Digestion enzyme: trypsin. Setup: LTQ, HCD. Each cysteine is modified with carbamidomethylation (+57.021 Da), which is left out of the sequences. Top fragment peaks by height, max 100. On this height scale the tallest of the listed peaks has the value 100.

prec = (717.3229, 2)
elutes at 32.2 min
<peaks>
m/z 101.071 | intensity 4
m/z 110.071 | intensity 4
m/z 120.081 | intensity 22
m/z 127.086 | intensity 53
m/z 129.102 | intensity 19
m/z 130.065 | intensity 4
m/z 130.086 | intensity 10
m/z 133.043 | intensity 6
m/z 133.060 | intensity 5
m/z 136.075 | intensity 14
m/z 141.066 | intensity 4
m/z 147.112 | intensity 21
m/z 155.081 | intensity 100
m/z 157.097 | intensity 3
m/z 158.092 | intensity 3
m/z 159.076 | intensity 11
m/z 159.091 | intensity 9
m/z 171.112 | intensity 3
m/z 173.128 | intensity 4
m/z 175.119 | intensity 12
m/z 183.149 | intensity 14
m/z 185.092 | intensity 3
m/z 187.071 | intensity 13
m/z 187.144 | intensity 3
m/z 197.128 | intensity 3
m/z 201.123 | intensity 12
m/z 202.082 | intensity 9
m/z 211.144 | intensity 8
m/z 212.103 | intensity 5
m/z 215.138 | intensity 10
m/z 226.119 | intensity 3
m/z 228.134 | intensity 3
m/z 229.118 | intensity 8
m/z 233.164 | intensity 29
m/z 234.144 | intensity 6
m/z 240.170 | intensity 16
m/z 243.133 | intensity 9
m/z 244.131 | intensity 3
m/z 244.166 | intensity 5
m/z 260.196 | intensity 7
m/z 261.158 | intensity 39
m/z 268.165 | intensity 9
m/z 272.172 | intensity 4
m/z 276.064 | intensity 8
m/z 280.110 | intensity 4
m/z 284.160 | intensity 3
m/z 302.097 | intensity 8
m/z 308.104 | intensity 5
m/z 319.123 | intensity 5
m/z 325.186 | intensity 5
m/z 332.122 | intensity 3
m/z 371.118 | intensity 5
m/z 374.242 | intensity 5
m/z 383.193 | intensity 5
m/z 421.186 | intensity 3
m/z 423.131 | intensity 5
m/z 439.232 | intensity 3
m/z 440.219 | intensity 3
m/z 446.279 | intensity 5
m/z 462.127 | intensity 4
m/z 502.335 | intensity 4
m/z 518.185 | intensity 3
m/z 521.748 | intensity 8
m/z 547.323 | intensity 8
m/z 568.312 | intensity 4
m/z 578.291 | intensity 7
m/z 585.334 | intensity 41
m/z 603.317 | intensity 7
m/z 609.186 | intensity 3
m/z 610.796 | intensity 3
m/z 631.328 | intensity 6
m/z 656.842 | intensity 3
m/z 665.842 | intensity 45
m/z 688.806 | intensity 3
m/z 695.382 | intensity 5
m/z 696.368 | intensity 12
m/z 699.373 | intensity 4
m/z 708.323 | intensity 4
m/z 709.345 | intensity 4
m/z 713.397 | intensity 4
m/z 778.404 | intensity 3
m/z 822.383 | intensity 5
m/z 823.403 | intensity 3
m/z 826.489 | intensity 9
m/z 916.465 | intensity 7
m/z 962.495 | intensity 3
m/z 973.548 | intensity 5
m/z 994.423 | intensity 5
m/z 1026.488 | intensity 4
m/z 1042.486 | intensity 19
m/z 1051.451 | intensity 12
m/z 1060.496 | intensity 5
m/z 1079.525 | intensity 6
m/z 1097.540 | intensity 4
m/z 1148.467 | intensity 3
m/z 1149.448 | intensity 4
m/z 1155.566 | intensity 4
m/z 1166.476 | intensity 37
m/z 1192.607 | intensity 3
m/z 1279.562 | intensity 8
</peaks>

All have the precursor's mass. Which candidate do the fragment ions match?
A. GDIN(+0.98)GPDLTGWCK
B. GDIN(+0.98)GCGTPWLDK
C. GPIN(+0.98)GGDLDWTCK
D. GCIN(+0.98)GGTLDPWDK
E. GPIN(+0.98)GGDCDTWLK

GPIN(+0.98)GGDCDTWLK, listed as E. Matched b and y ion counts: 2 for A, 2 for B, 11 for C, 2 for D and 14 for E.

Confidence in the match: high
Ion assignments: 127.09 = a2; 129.10 = y1-H2O; 130.09 = y1-NH3; 133.04 = Imm-C(cam); 147.11 = y1; 155.08 = b2; 159.09 = Imm-W; 240.17 = a3; 260.20 = y2; 268.17 = b3; 383.19 = b4; 440.22 = b5; 446.28 = y3; 547.32 = y4; 688.81 = y12²⁺; 708.32 = prec-H2O²⁺; 822.38 = y6; 994.42 = y8; 1051.45 = y9; 1148.47 = y10-H2O; 1149.45 = y10-NH3; 1166.48 = y10; 1279.56 = y11